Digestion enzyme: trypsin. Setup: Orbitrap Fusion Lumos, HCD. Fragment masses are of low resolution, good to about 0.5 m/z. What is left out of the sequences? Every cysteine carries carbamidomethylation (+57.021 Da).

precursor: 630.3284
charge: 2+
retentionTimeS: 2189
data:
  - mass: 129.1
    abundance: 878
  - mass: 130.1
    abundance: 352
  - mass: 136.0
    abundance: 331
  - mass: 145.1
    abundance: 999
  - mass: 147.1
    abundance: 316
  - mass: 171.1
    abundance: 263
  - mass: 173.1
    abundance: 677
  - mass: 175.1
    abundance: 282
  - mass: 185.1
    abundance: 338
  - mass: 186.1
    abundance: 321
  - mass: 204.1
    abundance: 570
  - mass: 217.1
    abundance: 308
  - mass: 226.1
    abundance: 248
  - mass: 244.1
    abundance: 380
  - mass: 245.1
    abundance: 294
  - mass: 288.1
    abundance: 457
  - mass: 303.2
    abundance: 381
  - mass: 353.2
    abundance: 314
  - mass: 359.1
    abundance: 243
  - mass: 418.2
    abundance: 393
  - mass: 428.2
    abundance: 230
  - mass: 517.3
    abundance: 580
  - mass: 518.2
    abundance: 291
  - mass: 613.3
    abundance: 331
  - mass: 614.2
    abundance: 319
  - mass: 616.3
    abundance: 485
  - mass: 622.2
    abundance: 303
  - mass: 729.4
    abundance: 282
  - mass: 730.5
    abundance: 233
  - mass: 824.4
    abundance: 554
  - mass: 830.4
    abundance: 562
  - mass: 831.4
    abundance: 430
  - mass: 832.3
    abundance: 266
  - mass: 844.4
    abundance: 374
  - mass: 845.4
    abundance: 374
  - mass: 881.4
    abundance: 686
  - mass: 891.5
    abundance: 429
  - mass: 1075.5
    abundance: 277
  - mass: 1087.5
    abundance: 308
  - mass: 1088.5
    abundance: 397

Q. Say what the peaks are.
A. 147.1 -> y1 +K | 204.1 -> y2 +G | 303.2 -> y3 +V | 418.2 -> y4 +D | 517.3 -> y5 +V | 616.3 -> y6 +V | 729.4 -> y7 +L | 844.4 -> y8 +D | 1087.5 -> y10 +DQ | 173.1 -> b2 +TA | 288.1 -> b3 +D | 129.1 -> y1-H2O | 824.4 -> b8-H2O | 145.1 -> a2

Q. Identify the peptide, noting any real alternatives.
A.
1. TADQDLVVDVGK 0.99